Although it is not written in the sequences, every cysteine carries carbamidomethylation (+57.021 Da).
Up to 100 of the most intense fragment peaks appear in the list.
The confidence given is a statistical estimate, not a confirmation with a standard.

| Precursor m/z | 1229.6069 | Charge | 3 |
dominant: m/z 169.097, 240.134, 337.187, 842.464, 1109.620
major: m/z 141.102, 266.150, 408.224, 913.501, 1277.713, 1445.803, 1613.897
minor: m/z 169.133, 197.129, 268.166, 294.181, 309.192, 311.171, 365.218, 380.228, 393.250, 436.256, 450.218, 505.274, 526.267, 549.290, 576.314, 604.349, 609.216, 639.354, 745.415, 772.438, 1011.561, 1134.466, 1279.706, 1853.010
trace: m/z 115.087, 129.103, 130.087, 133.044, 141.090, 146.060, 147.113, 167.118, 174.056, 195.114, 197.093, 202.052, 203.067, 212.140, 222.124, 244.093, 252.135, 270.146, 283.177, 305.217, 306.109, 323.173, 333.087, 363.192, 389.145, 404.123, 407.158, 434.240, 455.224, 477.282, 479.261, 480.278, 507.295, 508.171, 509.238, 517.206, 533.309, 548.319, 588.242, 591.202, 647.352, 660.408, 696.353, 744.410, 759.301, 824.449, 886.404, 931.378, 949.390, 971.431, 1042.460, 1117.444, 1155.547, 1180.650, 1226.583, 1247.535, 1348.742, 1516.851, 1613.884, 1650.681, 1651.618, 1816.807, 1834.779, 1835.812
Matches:
#1 DSSW[Dioxidation]TPATANALCDGALAPAAPAPAPAPVAPPVVSSEK 0.85
Mods: dioxidation on W4; Elemental formula: C161H252N42O55S; Cleavages seen: 22 of 37; Taxon: Cupriavidus necator; Order not shown by the fragments: D1-S2, S3-W4, P6-A9, N10-A11, C13-A16, L17-A18, P19-A21, P28-V29, P32-V33, S36-E37
Explained peaks: {"129.103": "y1-H2O", "130.087": "y1-NH3", "133.044": "Imm-C(cam)", "147.113": "y1", "203.067": "b2", "240.134": "int(APA)", "244.093": "int(DGA)", "252.135": "int(TPA-H2O)", "266.150": "int(PAP)", "268.166": "int(APV)", "270.146": "int(TPA)", "294.181": "int(PPV)", "311.171": "int(APAA)", "333.087": "int(CDG)", "337.187": "int(PAAP)", "363.192": "y3", "365.218": "int(PAPV)", "389.145": "int(SW[Dioxidation]T-H2O)", "393.250": "int(PPVV)", "404.123": "int(CDGA)", "407.158": "int(SW[Dioxidation]T)", "408.224": "int(PAAPA)", "434.240": "int(PAPAP)", "436.256": "int(PAPVA)", "450.218": "y4", "455.224": "int(PATAN)", "505.274": "int(PAAPAP)", "508.171": "b4", "526.267": "int(PATANA)", "533.309": "int(PAPAPV)", "549.290": "y5", "591.202": "b5-H2O", "609.216": "b5", "639.354": "y13²⁺", "745.415": "y7", "759.301": "b7-H2O", "824.449": "y8-H2O", "842.464": "y8", "913.501": "y9", "931.378": "b9-H2O", "949.390": "b9", "1109.620": "y11", "1117.444": "b11-NH3", "1134.466": "b11", "1180.650": "y12", "1247.535": "b12", "1277.713": "y13", "1348.742": "y14", "1445.803": "y15", "1516.851": "y16", "1613.884": "y17", "1650.681": "b16", "1816.807": "b18-H2O", "1834.779": "b18", "1853.010": "y20"}

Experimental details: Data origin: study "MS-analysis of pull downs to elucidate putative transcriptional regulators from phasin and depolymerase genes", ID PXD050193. organism=Cupriavidus necator H16. Digestion enzyme: trypsin. Data acquired on Q Exactive HF. Processing: isotope clusters collapsed and converted to charge 1; other peaks left as measured.